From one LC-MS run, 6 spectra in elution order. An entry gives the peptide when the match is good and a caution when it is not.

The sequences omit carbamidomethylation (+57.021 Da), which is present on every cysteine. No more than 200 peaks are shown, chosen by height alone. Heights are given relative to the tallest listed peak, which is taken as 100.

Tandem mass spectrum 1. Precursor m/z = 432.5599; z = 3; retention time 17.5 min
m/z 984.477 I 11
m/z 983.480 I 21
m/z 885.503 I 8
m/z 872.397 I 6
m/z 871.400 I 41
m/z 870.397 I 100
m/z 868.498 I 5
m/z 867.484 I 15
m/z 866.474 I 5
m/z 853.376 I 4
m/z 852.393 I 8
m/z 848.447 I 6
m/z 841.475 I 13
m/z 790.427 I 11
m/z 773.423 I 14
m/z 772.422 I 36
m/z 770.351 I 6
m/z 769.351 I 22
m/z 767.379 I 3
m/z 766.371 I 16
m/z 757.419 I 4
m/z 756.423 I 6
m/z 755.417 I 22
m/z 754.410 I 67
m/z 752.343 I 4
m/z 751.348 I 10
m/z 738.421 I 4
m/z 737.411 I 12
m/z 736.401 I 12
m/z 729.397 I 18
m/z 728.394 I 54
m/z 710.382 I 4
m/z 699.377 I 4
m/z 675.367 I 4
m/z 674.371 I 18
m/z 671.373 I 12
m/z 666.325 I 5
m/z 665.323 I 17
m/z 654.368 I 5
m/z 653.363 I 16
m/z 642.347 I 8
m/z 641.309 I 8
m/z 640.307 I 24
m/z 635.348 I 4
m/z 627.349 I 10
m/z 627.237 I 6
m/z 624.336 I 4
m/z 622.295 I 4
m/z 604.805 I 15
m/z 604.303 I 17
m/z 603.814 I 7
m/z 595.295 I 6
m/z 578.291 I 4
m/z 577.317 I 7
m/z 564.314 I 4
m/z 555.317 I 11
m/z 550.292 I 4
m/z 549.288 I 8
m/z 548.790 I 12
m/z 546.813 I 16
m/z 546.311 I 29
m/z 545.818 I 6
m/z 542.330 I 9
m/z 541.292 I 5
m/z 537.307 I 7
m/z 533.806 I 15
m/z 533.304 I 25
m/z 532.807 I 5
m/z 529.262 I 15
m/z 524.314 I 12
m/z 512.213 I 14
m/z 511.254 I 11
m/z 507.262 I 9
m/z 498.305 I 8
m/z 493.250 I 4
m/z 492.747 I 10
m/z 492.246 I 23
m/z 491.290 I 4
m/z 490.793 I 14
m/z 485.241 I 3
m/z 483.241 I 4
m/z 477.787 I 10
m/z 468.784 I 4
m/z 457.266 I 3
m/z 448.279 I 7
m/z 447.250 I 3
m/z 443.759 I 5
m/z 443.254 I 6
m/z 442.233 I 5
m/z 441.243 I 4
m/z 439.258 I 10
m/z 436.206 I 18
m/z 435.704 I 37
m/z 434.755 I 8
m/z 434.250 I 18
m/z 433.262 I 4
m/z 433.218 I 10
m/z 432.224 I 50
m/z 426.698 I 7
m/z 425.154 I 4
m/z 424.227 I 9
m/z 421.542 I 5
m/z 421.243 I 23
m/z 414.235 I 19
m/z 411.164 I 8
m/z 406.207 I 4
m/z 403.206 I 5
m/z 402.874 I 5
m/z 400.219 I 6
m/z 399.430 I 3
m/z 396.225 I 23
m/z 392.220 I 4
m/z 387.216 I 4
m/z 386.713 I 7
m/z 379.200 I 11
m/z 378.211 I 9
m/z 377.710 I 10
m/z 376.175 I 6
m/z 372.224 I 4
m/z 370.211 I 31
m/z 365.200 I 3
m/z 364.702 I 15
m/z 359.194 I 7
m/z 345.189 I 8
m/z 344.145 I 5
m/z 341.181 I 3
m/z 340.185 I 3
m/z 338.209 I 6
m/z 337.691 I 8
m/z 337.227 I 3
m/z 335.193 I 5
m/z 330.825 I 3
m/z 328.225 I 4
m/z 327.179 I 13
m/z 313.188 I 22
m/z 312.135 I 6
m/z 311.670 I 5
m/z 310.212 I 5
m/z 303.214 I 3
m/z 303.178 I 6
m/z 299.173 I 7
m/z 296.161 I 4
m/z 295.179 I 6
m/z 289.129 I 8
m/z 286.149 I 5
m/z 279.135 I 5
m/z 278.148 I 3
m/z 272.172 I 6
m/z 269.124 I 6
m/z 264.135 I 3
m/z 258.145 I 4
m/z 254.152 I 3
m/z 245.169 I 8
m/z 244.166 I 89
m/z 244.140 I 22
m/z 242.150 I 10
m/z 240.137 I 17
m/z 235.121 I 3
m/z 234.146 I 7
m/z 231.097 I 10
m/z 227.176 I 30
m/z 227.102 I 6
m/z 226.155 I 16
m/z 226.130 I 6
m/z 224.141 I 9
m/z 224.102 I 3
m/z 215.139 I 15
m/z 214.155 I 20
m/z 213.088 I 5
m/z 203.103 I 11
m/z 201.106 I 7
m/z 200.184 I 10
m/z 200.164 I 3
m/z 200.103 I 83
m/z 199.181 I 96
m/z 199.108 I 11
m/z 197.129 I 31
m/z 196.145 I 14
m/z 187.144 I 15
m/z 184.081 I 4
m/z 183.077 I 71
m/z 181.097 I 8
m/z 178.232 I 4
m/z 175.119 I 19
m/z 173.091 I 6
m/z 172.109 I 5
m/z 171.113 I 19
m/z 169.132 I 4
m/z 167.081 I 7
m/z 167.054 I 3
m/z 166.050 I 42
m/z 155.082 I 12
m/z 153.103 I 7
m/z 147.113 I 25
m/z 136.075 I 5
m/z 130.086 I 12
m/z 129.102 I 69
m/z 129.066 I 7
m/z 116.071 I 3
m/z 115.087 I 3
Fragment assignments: 147.113 (y1 +K), 244.166 (y2 +P), 411.164 (y3 +S(ph)), 512.213 (y4 +T), 640.307 (y5 +K), 769.351 (y6 +E), 870.397 (y7 +T), 435.704 (y7^2), 983.480 (y8 +I), 492.246 (y8^2), 548.790 (y9^2 +I), 200.103 (b2 +AQ), 313.188 (b3 +I), 885.503 (b8), 443.254 (b8^2), 129.102 (y1-18), 130.086 (y1-17), 226.155 (y2-18), 414.235 (y4-98), 542.330 (y5-98), 622.295 (y5-18), 671.373 (y6-98), 751.348 (y6-18), 376.175 (y6-18^2), 772.422 (y7-98), 852.393 (y7-18), 853.376 (y7-17), 386.713 (y7-98^2), 426.698 (y7-18^2), 483.241 (y8-18^2), 603.814 (y10-18^2), 604.303 (y10-17^2), 183.077 (b2-17), 295.179 (b3-18), 296.161 (b3-17), 867.484 (b8-18), 434.250 (b8-18^2), 172.109 (a2), 310.212 (int(IIT-18)), 328.225 (int(IIT)), 341.181 (int(TEK-18)), 359.194 (int(TEK)), 457.266 (int(IITE)), 184.081 (b2-17 iso1), 201.106 (b2 iso1), 245.169 (y2 iso1), 387.216 (y7-98^2 iso1), 434.755 (b8-18^2 iso1), 436.206 (y7^2 iso1), 443.759 (b8^2 iso1), 492.747 (y8^2 iso1), 493.250 (y8^2 iso2), 549.288 (y9^2 iso1), 604.805 (y10-17^2 iso1), 641.309 (y5 iso1), 770.351 (y6 iso1), 773.423 (y7-98 iso1), 871.400 (y7 iso1), 872.397 (y7 iso2), 984.477 (y8 iso1)
Best match: AQIITEKTS(ph)PK - 0.80; alternatively AQIITEKT(ph)SPK - 0.20
Protein: Reticulon-4 (Rtn4, Q99P72)
Position in protein: 481-491
Neutral mass: 1294.658 Da

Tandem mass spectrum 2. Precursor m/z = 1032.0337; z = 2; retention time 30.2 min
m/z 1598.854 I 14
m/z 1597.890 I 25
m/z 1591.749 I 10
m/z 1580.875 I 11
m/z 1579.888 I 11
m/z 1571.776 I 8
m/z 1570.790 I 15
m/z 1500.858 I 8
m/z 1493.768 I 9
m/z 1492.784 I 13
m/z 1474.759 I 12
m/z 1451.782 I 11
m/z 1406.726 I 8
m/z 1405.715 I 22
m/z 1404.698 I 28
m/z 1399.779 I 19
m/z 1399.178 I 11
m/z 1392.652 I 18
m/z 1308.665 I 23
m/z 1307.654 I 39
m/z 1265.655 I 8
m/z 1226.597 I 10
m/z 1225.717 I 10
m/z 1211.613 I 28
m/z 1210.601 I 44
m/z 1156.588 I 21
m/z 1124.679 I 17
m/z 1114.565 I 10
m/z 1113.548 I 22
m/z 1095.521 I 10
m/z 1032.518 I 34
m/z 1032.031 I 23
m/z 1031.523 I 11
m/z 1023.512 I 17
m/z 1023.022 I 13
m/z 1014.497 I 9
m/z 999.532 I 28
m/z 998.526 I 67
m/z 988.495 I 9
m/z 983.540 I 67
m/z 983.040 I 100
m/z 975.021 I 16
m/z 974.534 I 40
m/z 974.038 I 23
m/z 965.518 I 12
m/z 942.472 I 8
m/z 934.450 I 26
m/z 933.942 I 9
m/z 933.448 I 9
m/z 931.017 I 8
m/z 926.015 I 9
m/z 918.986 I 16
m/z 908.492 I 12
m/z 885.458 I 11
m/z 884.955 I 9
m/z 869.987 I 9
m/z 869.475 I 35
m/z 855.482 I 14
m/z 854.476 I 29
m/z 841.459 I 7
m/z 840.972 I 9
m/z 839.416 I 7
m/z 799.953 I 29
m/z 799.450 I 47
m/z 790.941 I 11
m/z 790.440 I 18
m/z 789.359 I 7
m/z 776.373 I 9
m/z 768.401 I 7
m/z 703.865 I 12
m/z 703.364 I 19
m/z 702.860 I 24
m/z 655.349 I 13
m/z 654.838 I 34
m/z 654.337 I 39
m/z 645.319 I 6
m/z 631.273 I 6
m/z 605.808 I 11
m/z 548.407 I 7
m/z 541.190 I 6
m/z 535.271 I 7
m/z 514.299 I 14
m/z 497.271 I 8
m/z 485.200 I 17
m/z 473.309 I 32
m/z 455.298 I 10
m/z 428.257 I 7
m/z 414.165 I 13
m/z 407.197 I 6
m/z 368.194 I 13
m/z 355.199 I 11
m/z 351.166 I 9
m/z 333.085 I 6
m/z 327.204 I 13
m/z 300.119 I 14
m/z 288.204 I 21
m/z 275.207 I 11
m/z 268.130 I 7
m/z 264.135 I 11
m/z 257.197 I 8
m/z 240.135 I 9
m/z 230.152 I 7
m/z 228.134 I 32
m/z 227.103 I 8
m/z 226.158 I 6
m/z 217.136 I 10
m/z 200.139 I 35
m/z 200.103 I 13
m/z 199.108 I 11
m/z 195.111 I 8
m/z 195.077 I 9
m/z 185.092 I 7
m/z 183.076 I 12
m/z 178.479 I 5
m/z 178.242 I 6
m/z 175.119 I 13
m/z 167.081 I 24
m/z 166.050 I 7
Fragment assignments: 275.207 (y2 +KK), 473.309 (y4 +PT), 1124.679 (y10), 1225.717 (y11 +T), 1399.779 (y13 +SS), 1597.890 (y15 +PT), 799.450 (y15^2), 975.021 (y18^2 +LGT(ph)), 228.134 (b2 +NL), 257.197 (y2-18), 455.298 (y4-18), 1579.888 (y15-18), 790.440 (y15-18^2), 840.972 (y16-98^2), 869.475 (y17-98^2), 926.015 (y18-98^2), 268.130 (b3-17), 368.194 (b4-98), 1492.784 (b15-98), 200.139 (a2), 983.040 (precursor-98^2), 1023.022 (precursor-18^2), 1032.031 (precursor^2), 327.204 (int(PTK)), 790.941 (y15-18^2 iso1), 799.953 (y15^2 iso1), 983.540 (precursor-98^2 iso1)
Best match: NLGT(ph)PTSSTPRPSITPTKK - 0.99
Elemental formula: C85H148N25O32P
Precursor error: +3.3 ppm
Intensity explained: 32%
Neutral mass: 2062.053 Da
Stretches of unproven order: G3-T4, P5-T6, P10-T15, P16-T17

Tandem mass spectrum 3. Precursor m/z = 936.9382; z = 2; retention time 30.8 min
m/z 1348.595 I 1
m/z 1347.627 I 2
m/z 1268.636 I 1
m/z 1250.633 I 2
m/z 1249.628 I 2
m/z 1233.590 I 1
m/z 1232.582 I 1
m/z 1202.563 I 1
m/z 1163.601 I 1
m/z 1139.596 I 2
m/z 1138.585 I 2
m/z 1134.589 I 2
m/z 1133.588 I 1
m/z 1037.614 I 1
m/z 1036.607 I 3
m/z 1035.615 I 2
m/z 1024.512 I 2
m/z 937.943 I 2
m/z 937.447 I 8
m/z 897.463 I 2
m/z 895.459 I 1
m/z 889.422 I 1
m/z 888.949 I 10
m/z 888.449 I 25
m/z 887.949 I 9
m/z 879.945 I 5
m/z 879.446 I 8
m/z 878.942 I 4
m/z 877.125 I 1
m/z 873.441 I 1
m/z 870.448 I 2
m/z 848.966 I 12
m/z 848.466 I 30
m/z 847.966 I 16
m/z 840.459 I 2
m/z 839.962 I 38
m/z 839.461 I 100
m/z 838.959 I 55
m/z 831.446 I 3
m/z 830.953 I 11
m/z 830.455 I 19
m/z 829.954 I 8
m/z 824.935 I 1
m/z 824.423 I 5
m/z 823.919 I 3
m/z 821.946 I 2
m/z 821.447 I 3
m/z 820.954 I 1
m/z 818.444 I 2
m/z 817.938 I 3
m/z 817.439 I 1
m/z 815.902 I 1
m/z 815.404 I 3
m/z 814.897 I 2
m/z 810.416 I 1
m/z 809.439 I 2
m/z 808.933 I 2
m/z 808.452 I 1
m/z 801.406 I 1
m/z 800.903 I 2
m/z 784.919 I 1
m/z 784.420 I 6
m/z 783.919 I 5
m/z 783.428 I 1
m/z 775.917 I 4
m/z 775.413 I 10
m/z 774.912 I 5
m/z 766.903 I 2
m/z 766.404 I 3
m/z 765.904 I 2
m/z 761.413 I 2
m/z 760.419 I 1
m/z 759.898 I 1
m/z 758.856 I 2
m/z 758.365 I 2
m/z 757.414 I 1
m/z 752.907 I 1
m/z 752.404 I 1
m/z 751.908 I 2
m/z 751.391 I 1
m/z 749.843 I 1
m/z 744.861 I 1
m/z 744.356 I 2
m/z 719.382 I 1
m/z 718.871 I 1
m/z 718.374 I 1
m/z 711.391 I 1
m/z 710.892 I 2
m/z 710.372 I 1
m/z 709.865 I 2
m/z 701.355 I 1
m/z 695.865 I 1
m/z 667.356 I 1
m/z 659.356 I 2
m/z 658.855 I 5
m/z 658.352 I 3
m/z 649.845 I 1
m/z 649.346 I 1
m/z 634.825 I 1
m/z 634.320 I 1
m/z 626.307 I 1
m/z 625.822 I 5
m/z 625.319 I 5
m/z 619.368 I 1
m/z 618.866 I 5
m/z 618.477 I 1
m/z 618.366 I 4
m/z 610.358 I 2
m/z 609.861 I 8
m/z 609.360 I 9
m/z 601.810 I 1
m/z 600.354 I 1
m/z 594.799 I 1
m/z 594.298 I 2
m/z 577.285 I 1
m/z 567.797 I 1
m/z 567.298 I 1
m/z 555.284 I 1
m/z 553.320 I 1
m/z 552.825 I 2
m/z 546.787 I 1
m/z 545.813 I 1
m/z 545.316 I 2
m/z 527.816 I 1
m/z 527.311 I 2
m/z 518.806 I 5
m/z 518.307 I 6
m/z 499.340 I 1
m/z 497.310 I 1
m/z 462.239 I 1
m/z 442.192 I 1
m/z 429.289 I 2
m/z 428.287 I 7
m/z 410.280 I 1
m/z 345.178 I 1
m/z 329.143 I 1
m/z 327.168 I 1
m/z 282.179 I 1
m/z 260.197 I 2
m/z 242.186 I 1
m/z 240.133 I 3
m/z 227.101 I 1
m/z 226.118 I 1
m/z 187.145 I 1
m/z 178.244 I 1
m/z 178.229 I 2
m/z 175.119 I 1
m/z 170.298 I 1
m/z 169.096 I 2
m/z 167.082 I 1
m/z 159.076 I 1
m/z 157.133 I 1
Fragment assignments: 260.197 (y2 +LK), 428.287 (y4 +PA), 751.391 (y6 +RS(ph)), 1133.588 (y9 +PRE), 567.298 (y9^2), 159.076 (b2 +AS), 345.178 (b4 +VS), 242.186 (y2-18), 410.280 (y4-18), 497.310 (y5-98), 1035.615 (y9-98), 518.307 (y9-98^2), 601.810 (y10-98^2), 658.352 (y11-98^2), 240.133 (b3-18), 327.168 (b4-18), 442.192 (b5-18), 555.284 (b6-18), 895.459 (b9-98), 1024.512 (b10-98), 814.897 (b15-98^2), 887.949 (precursor-98^2), 429.289 (y4 iso1), 518.806 (y9-98^2 iso1), 567.797 (y9^2 iso1), 815.404 (b15-98^2 iso1), 815.902 (b15-98^2 iso2), 1134.589 (y9 iso1)
Best match: ASVSDLS(ph)PRERS(ph)PALK - 0.80; alternatively AS(ph)VSDLSPRERS(ph)PALK - 0.05; alternatively something unlisted - 0.15
Protein: Thyroid hormone receptor-associated protein 3 (Thrap3, Q569Z6)
Position in protein: 237-252
Neutral mass: 1871.862 Da

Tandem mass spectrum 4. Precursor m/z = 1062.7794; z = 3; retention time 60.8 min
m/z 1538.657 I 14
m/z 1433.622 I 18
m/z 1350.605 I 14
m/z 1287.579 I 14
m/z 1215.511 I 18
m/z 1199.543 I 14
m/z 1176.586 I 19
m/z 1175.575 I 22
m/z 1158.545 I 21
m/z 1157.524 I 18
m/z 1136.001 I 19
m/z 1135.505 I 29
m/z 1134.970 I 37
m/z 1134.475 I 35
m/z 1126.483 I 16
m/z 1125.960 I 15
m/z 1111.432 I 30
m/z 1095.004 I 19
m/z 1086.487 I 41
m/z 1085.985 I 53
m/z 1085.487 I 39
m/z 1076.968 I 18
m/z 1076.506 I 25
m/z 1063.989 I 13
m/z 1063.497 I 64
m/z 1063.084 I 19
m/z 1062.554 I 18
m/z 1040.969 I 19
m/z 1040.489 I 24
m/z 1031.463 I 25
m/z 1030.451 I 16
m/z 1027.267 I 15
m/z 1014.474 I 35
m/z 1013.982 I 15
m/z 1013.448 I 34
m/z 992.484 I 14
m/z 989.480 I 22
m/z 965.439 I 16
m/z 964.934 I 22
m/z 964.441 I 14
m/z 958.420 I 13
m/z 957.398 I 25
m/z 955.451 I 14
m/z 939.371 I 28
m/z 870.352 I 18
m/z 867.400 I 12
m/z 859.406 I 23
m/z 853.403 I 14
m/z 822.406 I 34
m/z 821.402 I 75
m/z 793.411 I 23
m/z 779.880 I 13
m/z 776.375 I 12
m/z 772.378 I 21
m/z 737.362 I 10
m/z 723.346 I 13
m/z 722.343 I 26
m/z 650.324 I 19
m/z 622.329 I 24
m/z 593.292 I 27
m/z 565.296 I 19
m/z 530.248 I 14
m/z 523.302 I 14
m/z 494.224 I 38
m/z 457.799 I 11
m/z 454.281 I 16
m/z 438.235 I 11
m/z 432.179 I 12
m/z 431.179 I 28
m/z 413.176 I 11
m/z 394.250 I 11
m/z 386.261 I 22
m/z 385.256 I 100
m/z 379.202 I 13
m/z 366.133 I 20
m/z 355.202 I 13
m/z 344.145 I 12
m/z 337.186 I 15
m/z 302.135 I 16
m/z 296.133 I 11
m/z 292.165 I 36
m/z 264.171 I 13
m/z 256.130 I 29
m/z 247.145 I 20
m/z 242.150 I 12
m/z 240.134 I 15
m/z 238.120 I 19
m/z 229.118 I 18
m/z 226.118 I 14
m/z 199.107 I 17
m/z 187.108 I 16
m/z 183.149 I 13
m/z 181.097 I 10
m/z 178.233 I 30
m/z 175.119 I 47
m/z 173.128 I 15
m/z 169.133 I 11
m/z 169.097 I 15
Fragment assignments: 175.119 (y1 +R), 385.256 (y3 +PL), 870.352 (y7), 957.398 (y8 +S), 292.165 (b2 +KY), 379.202 (b3 +S), 494.224 (b4 +D), 593.292 (b5 +V), 722.343 (b6 +E), 821.402 (b7 +V), 989.480 (b9 +PA), 1076.506 (b10 +S), 1175.575 (b11 +V), 454.281 (y4-98), 772.378 (y7-98), 859.406 (y8-98), 939.371 (y8-18), 1031.463 (y10-98), 1111.432 (y10-18), 1134.475 (y22-98^2), 181.097 (b3-18^2), 530.248 (b10-17^2), 1158.545 (b11-17), 264.171 (a2), 565.296 (a5), 793.411 (a7), 169.097 (int(PA)), 187.108 (int(SV)), 229.118 (int(VE)), 238.120 (int(PAS-18)), 256.130 (int(PAS)), 296.133 (int(TGH)), 302.135 (int(SDV)), 344.145 (int(DVE)), 431.179 (int(SDVE)), 386.261 (y3 iso1), 432.179 (int(SDVE) iso1), 723.346 (b6 iso1), 822.406 (b7 iso1), 1134.970 (y22-98^2 iso1), 1176.586 (b11 iso1)
Best match: KYSDVEVPASVTGHSFAS(ph)DGDSGTCS(ph)PLR - 0.55; alternatively KYSDVEVPASVT(ph)GHSFASDGDSGTCS(ph)PLR - 0.15; alternatively KYSDVEVPASVTGHS(ph)FASDGDSGTCS(ph)PLR - 0.15; alternatively KYSDVEVPAS(ph)VTGHSFASDGDSGTCS(ph)PLR - 0.05
Protein: Alpha-adducin (Add1, Q9QYC0)
Position in protein: 406-434
Neutral mass: 3185.316 Da

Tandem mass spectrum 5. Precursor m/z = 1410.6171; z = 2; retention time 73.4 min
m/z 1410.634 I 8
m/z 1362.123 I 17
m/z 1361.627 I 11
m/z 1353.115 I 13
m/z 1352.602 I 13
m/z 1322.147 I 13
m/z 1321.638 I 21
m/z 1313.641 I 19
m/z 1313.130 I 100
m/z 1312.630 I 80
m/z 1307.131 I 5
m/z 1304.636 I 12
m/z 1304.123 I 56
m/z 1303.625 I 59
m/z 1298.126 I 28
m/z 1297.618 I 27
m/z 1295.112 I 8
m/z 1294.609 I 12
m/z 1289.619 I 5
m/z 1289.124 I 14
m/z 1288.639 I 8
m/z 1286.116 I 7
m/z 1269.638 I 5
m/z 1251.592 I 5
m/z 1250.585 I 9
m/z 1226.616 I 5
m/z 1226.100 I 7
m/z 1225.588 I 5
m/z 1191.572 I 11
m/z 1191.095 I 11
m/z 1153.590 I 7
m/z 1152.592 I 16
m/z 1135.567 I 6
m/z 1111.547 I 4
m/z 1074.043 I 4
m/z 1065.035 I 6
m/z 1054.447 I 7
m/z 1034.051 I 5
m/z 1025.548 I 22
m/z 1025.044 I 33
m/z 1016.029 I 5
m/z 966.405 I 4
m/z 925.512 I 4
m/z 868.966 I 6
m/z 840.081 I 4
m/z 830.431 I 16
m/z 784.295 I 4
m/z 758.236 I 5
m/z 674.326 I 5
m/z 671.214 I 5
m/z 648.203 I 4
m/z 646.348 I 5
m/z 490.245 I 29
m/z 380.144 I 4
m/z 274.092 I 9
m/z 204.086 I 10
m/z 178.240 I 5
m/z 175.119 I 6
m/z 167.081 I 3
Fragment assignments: 175.119 (y1 +R), 490.245 (y4 +PMS), 646.348 (y5 +R), 830.431 (y7 +PS), 1054.447 (y9 +GS(ph)), 1250.585 (y11 +PV), 1074.043 (y20^2), 1152.592 (y11-98), 1025.044 (y20-98^2), 1065.035 (y20-18^2), 1191.095 (y23-98^2), 1361.627 (precursor-98^2), 1025.548 (y20-98^2 iso1), 1153.590 (y11-98 iso1), 1251.592 (y11 iso1), 1362.123 (precursor-98^2 iso1)
Best match: S(ph)SSCGDAELLGQATLPVGS(ph)PSRPMSR - 0.40; alternatively SSS(ph)CGDAELLGQATLPVGS(ph)PSRPMSR - 0.30; alternatively SS(ph)SCGDAELLGQATLPVGS(ph)PSRPMSR - 0.15; alternatively something unlisted - 0.15
Protein: Phospholipid transfer protein C2CD2L (C2cd2l, Q80X80)
Position in protein: 356-381
Neutral mass: 2819.220 Da

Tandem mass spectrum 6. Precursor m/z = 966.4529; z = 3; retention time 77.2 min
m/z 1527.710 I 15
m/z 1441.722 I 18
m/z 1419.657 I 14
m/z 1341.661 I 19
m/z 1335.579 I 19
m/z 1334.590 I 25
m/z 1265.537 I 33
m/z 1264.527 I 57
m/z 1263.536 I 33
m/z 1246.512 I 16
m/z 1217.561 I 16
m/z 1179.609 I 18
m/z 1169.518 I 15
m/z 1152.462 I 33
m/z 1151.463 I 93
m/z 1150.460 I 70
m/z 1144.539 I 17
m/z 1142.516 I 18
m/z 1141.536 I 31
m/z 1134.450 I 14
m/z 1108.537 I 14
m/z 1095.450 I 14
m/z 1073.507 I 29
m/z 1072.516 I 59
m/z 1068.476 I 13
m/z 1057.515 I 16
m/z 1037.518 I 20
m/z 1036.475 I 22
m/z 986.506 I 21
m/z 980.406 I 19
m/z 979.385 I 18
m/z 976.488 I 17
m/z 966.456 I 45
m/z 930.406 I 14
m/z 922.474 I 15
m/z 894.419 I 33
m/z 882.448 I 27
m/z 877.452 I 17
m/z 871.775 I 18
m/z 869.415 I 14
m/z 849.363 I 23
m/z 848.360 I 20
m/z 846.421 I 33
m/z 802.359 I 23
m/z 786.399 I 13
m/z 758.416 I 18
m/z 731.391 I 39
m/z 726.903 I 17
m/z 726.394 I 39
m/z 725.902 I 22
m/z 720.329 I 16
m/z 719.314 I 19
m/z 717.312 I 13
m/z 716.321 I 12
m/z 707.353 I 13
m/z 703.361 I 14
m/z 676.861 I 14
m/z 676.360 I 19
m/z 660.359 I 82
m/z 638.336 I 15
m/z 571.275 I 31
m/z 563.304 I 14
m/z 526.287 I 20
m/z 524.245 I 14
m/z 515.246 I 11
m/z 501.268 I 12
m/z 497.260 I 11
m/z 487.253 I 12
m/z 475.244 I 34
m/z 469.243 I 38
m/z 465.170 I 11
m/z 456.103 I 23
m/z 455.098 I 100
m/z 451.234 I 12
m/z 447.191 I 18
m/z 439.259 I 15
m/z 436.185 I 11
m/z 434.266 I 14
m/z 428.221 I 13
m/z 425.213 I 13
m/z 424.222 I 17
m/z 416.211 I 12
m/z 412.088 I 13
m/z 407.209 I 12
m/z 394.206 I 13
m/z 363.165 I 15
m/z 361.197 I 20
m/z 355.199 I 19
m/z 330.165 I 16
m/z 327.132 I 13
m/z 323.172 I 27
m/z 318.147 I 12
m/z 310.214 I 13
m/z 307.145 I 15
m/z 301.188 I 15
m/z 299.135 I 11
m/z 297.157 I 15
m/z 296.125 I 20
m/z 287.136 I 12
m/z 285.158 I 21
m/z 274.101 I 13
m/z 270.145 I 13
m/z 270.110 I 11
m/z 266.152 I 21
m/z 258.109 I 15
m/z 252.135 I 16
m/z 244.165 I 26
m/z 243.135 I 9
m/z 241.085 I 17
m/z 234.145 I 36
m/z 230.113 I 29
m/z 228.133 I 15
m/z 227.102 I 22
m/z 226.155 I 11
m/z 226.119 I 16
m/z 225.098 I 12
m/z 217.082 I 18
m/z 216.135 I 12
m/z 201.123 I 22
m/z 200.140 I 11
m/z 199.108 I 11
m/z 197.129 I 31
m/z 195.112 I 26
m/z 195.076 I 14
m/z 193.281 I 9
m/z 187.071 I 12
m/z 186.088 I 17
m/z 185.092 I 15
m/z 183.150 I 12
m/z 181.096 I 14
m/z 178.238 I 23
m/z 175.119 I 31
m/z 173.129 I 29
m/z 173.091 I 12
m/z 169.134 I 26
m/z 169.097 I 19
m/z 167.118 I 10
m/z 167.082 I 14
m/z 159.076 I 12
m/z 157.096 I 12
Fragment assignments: 234.145 (y2 +SK), 434.266 (y4 +SI), 563.304 (y5 +E), 660.359 (y6 +P), 731.391 (y7 +A), 846.421 (y8 +D), 1072.516 (y10 +PE), 201.123 (b2 +SL), 416.211 (b5 +GTG), 487.253 (b6 +A), 216.135 (y2-18), 1141.536 (y11-98), 571.275 (y11-98^2), 1334.590 (y12-18), 1341.661 (y13-98), 894.419 (y17-98^2), 1108.537 (y21-98^2), 469.243 (b6-18), 173.129 (a2), 966.456 (precursor^3), 226.119 (int(GAP)), 230.113 (int(TGA)), 287.136 (int(GTGA)), 310.214 (int(PVI)), 318.147 (int(PYG)), 330.165 (int(IES)), 439.259 (int(PVIE)), 447.191 (int(PYGE)), 526.287 (int(PVIES))
Best match: SLGTGAPVIESPYGESIS(ph)PEDAPESISK - 0.90
Elemental formula: C122H194N29O50P
Precursor error: +3.5 ppm
Intensity explained: 26%
Protein: Cleavage stimulation factor subunit 2 (Cstf2, Q8BIQ5)
Position in protein: 103-130
Neutral mass: 2896.337 Da
Stretches of unproven order: S1-L2, G3-G5, P7-S18, P19-E20, S25-I26, S27-K28

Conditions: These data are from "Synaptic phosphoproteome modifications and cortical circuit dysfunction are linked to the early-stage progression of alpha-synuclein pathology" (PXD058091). Species sampled: Mus musculus. The sample: strain: C57; material: sensorimotor cortex homogenate; treatment: monomeric alpha-synuclein (control); time: 3 months post-injection; extract: phosphopeptide enrichment (PolyMAC). Enzyme: trypsin. How were the spectra acquired? On Orbitrap Fusion Lumos, using HCD.